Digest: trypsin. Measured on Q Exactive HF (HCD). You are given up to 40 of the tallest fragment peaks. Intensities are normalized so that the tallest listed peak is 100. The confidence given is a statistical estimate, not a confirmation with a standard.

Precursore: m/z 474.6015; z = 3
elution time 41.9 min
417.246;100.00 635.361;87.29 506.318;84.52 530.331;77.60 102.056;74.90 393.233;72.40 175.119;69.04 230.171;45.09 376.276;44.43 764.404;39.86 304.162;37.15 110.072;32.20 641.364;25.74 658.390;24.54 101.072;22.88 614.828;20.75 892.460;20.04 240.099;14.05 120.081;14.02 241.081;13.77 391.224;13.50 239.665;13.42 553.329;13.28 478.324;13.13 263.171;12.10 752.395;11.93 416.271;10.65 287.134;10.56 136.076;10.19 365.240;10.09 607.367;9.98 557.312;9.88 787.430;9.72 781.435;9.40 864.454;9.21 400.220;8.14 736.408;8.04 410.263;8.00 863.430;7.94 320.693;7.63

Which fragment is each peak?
{"175.119": "y1", "304.162": "y2", "417.246": "y3", "530.331": "y4", "658.390": "y5", "787.430": "y6", "393.233": "b1", "506.318": "b2", "635.361": "b3", "764.404": "b4", "892.460": "b5", "287.134": "y2-NH3", "400.220": "y3-NH3", "641.364": "y5-NH3", "320.693": "y5-H2O++", "365.240": "a1", "478.324": "a2", "607.367": "a3", "736.408": "a4", "101.072": "imm. Q", "102.056": "imm. E", "136.076": "imm. Y", "230.171": "whole tag"}

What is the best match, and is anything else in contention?
[TMT6plex]-YIEEQLLER
Conf.: very strong

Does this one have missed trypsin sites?
Zero missed sites.

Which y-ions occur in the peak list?
y1, y2, y3, y4, y5 and y6.